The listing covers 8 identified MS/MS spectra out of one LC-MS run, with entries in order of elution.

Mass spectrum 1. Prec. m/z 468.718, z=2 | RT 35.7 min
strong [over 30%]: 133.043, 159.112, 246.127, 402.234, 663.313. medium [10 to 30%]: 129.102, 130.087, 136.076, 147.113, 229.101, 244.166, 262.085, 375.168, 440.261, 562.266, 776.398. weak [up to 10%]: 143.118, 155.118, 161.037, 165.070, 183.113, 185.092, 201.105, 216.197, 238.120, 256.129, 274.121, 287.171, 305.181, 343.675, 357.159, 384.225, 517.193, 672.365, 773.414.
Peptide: C[+57.0215]LTC[+57.0215]PSAK (very high, 99%)
Monoisotopic mass: 935.4205 Da | Matched intensity: 73% | Protein's organism: Saccharomyces cerevisiae | Neutral mass: 935.421 Da | Order taken from the database: S6-A7
Matched peaks: y1 = 147.113, y3 = 305.181, y4 = 402.234, y5 = 562.266, y6 = 663.313, y7 = 776.398, b2 = 274.121, b3 = 375.168, y1-H2O = 129.102, y1-NH3 = 130.087, y3-H2O = 287.171, y4-H2O = 384.225, b3-H2O = 357.159, b4-H2O = 517.193, a1 = 133.043, a2 = 246.127, internal PS = 185.092, internal PSA-H2O = 238.120, internal PSA = 256.129, internal TC[+57.0215] = 262.085

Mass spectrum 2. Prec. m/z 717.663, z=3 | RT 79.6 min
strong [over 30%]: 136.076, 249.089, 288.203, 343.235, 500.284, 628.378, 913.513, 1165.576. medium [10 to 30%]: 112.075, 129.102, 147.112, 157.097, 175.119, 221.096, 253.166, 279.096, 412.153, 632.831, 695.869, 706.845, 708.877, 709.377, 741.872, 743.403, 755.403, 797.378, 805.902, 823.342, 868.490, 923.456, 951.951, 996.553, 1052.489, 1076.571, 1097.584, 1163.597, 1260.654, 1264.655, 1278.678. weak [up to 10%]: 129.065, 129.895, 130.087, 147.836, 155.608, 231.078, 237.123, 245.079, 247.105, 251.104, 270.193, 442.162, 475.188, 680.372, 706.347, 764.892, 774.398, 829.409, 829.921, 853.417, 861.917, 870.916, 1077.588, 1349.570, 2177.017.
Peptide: M[+15.9949]TYEQAM[+15.9949]TSYGIDKPDLR (very high, 99%)
Monoisotopic mass: 2149.9660 Da | Matched intensity: 54% | Protein's organism: Saccharomyces cerevisiae | Neutral mass: 2149.967 Da | Order taken from the database: M1-T2, G11-I12, P15-D16
Matched peaks: y1 = 175.119, y2 = 288.203, y4 = 500.284, y5 = 628.378, y6 = 743.403, y8 = 913.513, y9 = 1076.571, y10 = 1163.597, y11 = 1264.655, y11²⁺ = 632.831, y12²⁺ = 706.347, y13²⁺ = 741.872, y14²⁺ = 805.902, y16²⁺ = 951.951, b2 = 249.089, b3 = 412.153, y2-H2O = 270.193, y14-NH3²⁺ = 797.378, b2-H2O = 231.078, a2 = 221.096, internal SY = 251.104, immonium Y = 136.076, y12²⁺ M+1 = 706.845

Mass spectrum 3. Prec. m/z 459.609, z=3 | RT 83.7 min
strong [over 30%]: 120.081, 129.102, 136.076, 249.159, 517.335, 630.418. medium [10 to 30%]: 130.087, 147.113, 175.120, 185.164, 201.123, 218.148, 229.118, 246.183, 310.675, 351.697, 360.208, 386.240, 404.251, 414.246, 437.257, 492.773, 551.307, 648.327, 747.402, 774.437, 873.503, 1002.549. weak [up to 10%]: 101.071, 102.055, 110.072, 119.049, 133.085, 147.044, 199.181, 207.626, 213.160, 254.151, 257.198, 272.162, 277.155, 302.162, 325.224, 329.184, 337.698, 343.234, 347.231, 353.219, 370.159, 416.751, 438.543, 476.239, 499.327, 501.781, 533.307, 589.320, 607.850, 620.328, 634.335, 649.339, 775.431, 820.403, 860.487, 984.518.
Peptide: KKDEFVILGTVK (very high, 99%)
Monoisotopic mass: 1375.8075 Da | Matched intensity: 38% | Protein's organism: Saccharomyces cerevisiae | Neutral mass: 1375.805 Da | Order taken from the database: D3-F5
Matched peaks: y1 = 147.113, y2 = 246.183, y3 = 347.231, y4 = 404.251, y5 = 517.335, y6 = 630.418, b2 = 257.198, b2²⁺ = 129.102, b5 = 648.327, b6 = 747.402, b7 = 860.487, y1-NH3 = 130.087, y4-H2O = 386.240, y5-H2O = 499.327, internal LGT-H2O = 254.151, internal LGT = 272.162, immonium E = 102.055, immonium F = 120.081
Likely also present: YLVEVGKIEEAK, charge 3, m/z 459.93; its peaks: y2 = 218.148, b2 = 277.155, y5 = 589.320, y7 = 774.437, y8 = 873.503, y9 = 1002.549

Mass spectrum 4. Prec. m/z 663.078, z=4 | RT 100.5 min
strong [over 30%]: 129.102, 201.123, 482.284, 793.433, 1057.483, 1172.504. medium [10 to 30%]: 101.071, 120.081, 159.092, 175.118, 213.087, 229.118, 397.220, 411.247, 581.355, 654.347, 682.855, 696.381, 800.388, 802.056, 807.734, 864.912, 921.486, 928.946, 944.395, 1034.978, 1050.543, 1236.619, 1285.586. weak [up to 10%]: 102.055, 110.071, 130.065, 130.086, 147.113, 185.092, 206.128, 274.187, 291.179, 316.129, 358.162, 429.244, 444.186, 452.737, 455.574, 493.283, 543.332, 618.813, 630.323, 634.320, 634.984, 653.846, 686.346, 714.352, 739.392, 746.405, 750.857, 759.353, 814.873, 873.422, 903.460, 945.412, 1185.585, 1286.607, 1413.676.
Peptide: DIELRGEEDDIKWEQPDVAHVR (very high, 99%)
Monoisotopic mass: 2648.2831 Da | Matched intensity: 74% | Protein's organism: Saccharomyces cerevisiae | Neutral mass: 2648.283 Da | Order taken from the database: L4-D9
Matched peaks: y1 = 175.118, y2 = 274.187, y3 = 411.247, y3²⁺ = 206.128, y4 = 482.284, y5 = 581.355, y5²⁺ = 291.179, y6 = 696.381, y7 = 793.433, y7²⁺ = 397.220, y8 = 921.486, y9 = 1050.543, y10 = 1236.619, y10²⁺ = 618.813, y11²⁺ = 682.855, y11³⁺ = 455.574, y12²⁺ = 739.392, y20³⁺ = 807.734, y21⁴⁺ = 634.320, b2 = 229.118, b3 = 358.162, b9 = 1057.483, b10 = 1172.504, b11 = 1285.586, b12 = 1413.676, b13²⁺ = 800.388, b14²⁺ = 864.912, b15²⁺ = 928.946, b17²⁺ = 1034.978, y8-NH3²⁺ = 452.737, a2 = 201.123, internal PD-CO = 185.092, internal PD = 213.087, internal WE = 316.129, internal WEQ = 444.186, immonium Q = 101.071, immonium E = 102.055, immonium H = 110.071, immonium W = 159.092

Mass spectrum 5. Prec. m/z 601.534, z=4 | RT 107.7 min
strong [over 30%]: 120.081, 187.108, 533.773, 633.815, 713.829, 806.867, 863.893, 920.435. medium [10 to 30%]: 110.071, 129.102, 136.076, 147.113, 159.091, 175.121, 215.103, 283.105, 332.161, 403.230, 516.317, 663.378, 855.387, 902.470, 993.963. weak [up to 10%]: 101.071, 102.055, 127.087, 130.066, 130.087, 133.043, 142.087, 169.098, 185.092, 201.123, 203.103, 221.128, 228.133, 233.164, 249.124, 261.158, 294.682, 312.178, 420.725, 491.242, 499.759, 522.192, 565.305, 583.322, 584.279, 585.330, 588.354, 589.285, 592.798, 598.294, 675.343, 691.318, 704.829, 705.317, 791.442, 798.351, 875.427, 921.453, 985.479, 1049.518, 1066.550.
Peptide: DVTTFLNWC[+57.0215]AEPEHDERKR (very high, 99%)
Monoisotopic mass: 2402.1073 Da | Matched intensity: 72% | Protein's organism: Saccharomyces cerevisiae | Neutral mass: 2402.107 Da | Order taken from the database: D1-V2, P12-E13, H14-D15, E16-K18
Matched peaks: y1 = 175.121, y4 = 588.354, y4²⁺ = 294.682, y6²⁺ = 420.725, y8 = 1066.550, y8²⁺ = 533.773, y9²⁺ = 598.294, y10²⁺ = 633.815, y11²⁺ = 713.829, y12²⁺ = 806.867, y13²⁺ = 863.893, y14²⁺ = 920.435, y15²⁺ = 993.963, b2 = 215.103, y8-NH3 = 1049.518, y9-H2O²⁺ = 589.285, y11-H2O²⁺ = 704.829, y11-NH3²⁺ = 705.317, y12-NH3²⁺ = 798.351, y13-NH3²⁺ = 855.387, a2 = 187.108, internal TT-H2O = 185.092, internal VT = 201.123, internal TT = 203.103, internal TF-CO = 221.128, internal LN = 228.133, internal FL-CO = 233.164, internal TF = 249.124, internal FL = 261.158, immonium E = 102.055, immonium H = 110.071, immonium F = 120.081, immonium C(cam) = 133.043, immonium W = 159.091

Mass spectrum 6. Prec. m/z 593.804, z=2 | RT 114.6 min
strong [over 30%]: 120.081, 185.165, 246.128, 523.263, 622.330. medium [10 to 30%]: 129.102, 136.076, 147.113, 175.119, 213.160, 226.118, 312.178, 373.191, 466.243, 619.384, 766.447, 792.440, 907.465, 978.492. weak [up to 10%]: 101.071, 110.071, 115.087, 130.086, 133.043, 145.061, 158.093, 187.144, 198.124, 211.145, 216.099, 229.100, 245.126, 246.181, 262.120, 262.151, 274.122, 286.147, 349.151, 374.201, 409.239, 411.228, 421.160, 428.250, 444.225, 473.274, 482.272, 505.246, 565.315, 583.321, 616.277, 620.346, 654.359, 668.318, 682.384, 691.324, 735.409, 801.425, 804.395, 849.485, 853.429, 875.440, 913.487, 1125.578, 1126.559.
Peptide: C[+57.0215]LM[+15.9949]FPLYVK (very high, 99%)
Monoisotopic mass: 1185.5926 Da | Matched intensity: 30% | Protein's organism: Saccharomyces cerevisiae | Neutral mass: 1185.593 Da | Order taken from the database: C1-L2, P5-L6
Matched peaks: y1 = 147.113, y2 = 246.181, y3 = 409.239, y5 = 619.384, y6 = 766.447, y7 = 913.487, b2 = 274.122, b3 = 421.160, y1-H2O = 129.102, y1-NH3 = 130.086, y7-CH4SO = 849.485, a1 = 133.043, a2 = 246.128, internal PLYV = 473.274, internal LM[+15.9949]FP = 505.246, immonium F = 120.081, immonium Y = 136.076

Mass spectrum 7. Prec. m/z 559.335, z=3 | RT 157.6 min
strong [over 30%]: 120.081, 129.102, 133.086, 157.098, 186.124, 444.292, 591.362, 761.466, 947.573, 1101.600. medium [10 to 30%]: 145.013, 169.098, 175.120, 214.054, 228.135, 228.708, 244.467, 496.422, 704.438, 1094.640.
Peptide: GVAAGLLFSVGLFAVVR (very high, 99%)
Monoisotopic mass: 1674.9821 Da | Matched intensity: 66% | Protein's organism: Saccharomyces cerevisiae | Neutral mass: 1674.983 Da | Order taken from the database: G1-V2, A4-L7, S9-V10, A14-V16
Matched peaks: y1 = 175.120, y4 = 444.292, y5 = 591.362, y6 = 704.438, y7 = 761.466, y9 = 947.573, y10 = 1094.640, b2 = 157.098, b3 = 228.135, a2 = 129.102, immonium F = 120.081

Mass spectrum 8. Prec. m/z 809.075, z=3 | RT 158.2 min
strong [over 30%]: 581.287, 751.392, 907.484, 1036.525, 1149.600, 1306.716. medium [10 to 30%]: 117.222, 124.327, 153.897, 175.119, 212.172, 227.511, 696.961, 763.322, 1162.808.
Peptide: NSSITC[+57.0215]AC[+57.0215]LLGVIEGVGLMFQR (high, 90%)
Monoisotopic mass: 2424.1964 Da | Matched intensity: 61% | Protein's organism: Saccharomyces cerevisiae | Neutral mass: 2424.203 Da | Order taken from the database: N1-V12, G15-V16, G17-L18, M19-Q21
Matched peaks: y1 = 175.119, y4 = 581.287, y6 = 751.392, y8 = 907.484, y9 = 1036.525, y10 = 1149.600

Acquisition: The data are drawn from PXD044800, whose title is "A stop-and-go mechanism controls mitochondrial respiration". Taxon: Saccharomyces cerevisiae. Sample conditions: material: mitochondria. Peptides were generated by digestion with trypsin. MS instrument: Orbitrap Exploris 480.